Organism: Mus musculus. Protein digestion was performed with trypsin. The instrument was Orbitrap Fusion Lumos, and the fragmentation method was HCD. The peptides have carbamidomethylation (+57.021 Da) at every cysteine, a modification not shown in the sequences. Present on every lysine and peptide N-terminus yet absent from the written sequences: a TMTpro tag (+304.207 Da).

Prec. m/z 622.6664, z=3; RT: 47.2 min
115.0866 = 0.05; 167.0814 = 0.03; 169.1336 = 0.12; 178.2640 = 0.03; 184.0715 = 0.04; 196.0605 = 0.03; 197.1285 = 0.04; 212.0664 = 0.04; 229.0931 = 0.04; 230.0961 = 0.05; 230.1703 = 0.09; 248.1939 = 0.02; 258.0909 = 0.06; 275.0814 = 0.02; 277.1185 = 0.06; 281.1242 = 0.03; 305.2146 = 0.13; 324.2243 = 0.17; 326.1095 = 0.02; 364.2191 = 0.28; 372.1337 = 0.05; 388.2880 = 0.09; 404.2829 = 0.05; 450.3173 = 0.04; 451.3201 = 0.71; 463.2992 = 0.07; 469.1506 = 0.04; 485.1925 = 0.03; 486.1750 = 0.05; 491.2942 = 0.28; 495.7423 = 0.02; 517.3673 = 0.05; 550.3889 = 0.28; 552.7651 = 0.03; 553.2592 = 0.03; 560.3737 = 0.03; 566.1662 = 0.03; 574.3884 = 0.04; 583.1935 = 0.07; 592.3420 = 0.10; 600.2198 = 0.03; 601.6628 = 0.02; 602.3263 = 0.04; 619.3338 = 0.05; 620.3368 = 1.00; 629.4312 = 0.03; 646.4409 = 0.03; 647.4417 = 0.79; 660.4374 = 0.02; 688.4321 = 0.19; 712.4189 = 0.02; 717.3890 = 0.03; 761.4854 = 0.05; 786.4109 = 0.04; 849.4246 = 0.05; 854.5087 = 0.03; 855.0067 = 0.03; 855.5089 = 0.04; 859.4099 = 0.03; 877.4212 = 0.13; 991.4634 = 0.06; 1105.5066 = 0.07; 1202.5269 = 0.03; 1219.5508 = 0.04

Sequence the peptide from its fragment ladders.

Precursor neutral mass is 1864.977 Da (m/z 622.6664, charge state 3+).

Here is the y series, read from the C-terminus and starting from water plus a proton (19.018):
y1 451.3201: +432.3023 = K(+304.21)
y2 550.3889: +99.0688 = V
y3 647.4417: +97.0528 = P
y4 761.4854: +114.0437 = N
Remainder from the last y ion to MH+: 1104.50 = an open gap

Reading the b ions from the N-terminus, with a proton (1.007) as the start:
b1 491.2942: +490.2869 = W with the terminal +304.21
b2 620.3368: +129.0426 = E
b3 717.3890: +97.0522 = P
b4 877.4212: +160.0322 = C(+57.02)
b5 991.4634: +114.0422 = N
b6 1105.5066: +114.0432 = N
b7 1219.5508: +114.0442 = N
Last b -> MH+ - H2O (whole peptide): 628.42 = an open gap

Matched peptide: WEPCNNNPVK. Calculated mass: 1864.975 Da.

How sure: confident, 99%
Marked peaks: PV-CO internal (169.1336) | PV internal (197.1285) | NN internal (229.0931) | PC-CO internal (230.0961) | PC internal (258.0909) | CN internal (275.0814) | cleaved tag (305.2146) | y3²⁺ (324.2243) | PCN internal (372.1337) | y1 (451.3201) | a1 (463.2992) | PCNN internal (486.1750) | b1 (491.2942) | y2 (550.3889) | a2 (592.3420) | PCNNN internal (600.2198) | b2-H2O (602.3263) | b2 (620.3368) | y3-H2O (629.4312) | y3 (647.4417) | b3 (717.3890) | y4 (761.4854) | a4 (849.4246) | b4-H2O (859.4099) | b4 (877.4212) | b5 (991.4634) | b6 (1105.5066) | b7-NH3 (1202.5269) | b7 (1219.5508)